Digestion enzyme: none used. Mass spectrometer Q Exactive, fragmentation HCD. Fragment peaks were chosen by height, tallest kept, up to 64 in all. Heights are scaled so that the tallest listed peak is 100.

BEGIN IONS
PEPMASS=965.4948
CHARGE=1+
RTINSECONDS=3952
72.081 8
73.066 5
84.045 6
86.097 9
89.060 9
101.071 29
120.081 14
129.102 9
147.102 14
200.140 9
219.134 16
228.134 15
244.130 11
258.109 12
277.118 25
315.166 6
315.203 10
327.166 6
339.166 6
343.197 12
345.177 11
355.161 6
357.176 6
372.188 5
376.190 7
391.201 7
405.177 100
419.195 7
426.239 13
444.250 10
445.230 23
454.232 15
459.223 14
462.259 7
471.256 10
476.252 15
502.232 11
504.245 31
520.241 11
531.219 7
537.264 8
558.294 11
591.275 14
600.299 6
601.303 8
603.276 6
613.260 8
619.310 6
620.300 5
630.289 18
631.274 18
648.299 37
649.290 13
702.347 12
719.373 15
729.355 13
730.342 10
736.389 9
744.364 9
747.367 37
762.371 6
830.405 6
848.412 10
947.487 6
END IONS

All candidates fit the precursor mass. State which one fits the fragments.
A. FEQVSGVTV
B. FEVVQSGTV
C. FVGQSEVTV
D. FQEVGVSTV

Answer: A
b and y ion matches: 9 for A, 5 for B, 4 for C and 6 for D.

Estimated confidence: secure, 99%
Fragment assignments: 72.08 is immonium V; 84.05 is immonium E-18; 101.07 is immonium Q; 120.08 is immonium F; 200.14 is int QV-28; 219.13 is y_2; 228.13 is int QV; 244.13 is int VSG; 258.11 is int EQ; 277.12 is b_2; 315.17 is int QVS; 339.17 is int EQV-18; 343.20 is int VSGV; 345.18 is int SGVT; 357.18 is int EQV; 372.19 is int QVSG; 405.18 is b_3; 444.25 is y_5-18; 462.26 is y_5; 476.25 is a_4; 504.25 is b_4; 591.28 is b_5; 620.30 is a_6; 630.29 is b_6-18; 631.27 is b_6-17; 648.30 is b_6; 719.37 is a_7; 729.36 is b_7-18; 730.34 is b_7-17; 747.37 is b_7; 830.41 is b_8-18; 848.41 is b_8; 947.49 is precursor-18